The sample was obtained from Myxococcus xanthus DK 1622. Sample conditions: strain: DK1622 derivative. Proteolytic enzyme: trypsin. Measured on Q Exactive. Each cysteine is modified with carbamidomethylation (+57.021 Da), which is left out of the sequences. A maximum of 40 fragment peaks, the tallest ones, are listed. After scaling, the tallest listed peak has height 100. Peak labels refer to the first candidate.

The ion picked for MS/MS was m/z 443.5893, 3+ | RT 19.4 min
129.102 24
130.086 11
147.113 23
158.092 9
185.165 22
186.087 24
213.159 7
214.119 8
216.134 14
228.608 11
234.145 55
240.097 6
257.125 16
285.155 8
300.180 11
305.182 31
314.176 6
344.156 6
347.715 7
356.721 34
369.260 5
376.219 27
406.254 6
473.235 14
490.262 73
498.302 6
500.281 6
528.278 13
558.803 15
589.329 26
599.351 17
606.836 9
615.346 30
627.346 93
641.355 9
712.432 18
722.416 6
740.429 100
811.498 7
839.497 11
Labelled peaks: 129.102 y1-H2O | 130.086 y1-NH3 | 147.113 y1 | 158.092 int. NA-CO | 185.165 a2 | 186.087 int. NA | 213.159 b2 | 214.119 int. VN | 216.134 y2-H2O | 234.145 y2 | 257.125 int. NAA | 285.155 int. VNA | 305.182 y3 | 314.176 b5++ | 344.156 int. NAAS | 369.260 b3 | 376.219 y4 | 473.235 y5-NH3 | 490.262 y5 | 498.302 b4 | 528.278 int. LREE | 558.803 y10++ | 589.329 y6 | 599.351 a5 | 606.836 y11-NH3++ | 615.346 y11++ | 627.346 b5 | 712.432 a6 | 722.416 b6-H2O | 740.429 b6 | 811.498 a7 | 839.497 b7
Possible identities:
#1 VLREELVNAASK	0.99
Modifications: none
Formula: C57H101N17O19
Error: +0.1 ppm
Share of listed intensity explained: 89%
Backbone bonds with an ion: 11 of 11
Protein: Molybdopterin oxidoreductase, iron-sulfur binding subunit (MXAN_6079, Q1CZF9)
Organism: Myxococcus xanthus